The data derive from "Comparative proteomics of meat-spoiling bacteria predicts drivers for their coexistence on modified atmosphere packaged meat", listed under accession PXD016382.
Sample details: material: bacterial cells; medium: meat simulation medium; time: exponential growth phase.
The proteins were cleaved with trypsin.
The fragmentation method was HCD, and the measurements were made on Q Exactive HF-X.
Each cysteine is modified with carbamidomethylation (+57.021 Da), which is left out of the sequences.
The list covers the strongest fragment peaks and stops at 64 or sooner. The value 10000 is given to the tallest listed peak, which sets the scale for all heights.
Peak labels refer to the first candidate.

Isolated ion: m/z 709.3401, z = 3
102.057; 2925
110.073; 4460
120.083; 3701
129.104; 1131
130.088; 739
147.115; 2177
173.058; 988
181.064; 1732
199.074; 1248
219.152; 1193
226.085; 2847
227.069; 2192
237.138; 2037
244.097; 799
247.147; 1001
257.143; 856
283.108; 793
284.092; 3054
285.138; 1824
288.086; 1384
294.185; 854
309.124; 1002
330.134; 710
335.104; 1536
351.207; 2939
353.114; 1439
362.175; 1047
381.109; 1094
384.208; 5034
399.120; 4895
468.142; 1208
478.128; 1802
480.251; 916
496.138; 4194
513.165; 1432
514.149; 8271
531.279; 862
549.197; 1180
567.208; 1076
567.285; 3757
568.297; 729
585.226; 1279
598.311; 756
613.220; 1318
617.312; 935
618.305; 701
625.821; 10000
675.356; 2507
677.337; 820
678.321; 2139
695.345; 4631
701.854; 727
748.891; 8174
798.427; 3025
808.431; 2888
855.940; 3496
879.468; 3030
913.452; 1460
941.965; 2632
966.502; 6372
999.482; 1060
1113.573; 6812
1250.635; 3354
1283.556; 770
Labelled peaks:
y1+: 147.12
y2+: 294.19
y3+: 351.21
y4+: 480.25
y5+: 567.29
y6+: 695.35
y7+: 808.43
y8+: 879.47
y9+: 966.50
y10+: 1113.57
y11+: 1250.64
y11++: 625.82
y12++: 675.36
y13++: 748.89
y14++: 798.43
y15++: 855.94
y16++: 913.45
y17++: 941.97
b2+: 244.10
y1-H2O+: 129.10
y1-NH3+: 130.09
y6-H2O+: 677.34
y6-NH3+: 678.32
y11-NH3++: 617.31
b2-H2O+: 226.09
b2-NH3+: 227.07
b3-H2O+: 283.11
b3-NH3+: 284.09
b4-NH3+: 399.12
b5-H2O+: 513.17
b5-NH3+: 514.15
b6-NH3+: 613.22
a1+: 102.06
int(GD): 173.06
int(VF-CO): 219.15
int(VH): 237.14
int(VF): 247.15
int(HF-CO): 257.14
int(HF): 285.14
int(GDD): 288.09
int(DDV): 330.13
int(DVF): 362.18
int(FVH): 384.21
int(FVHF): 531.28
imm(H): 110.07
imm(F): 120.08
Shortlist:
#1 ENGDDVFVHFSAIQSEGFK - 99%
PTMs: none; Chemical formula: C95H136N24O32; Calculated monoisotopic mass: 2124.9752 Da; Precursor error: +10.9 ppm; Bond coverage: 17 of 18; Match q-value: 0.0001; Protein: Cold-shock protein (cspC, A0A1D2L855); Location: 21-39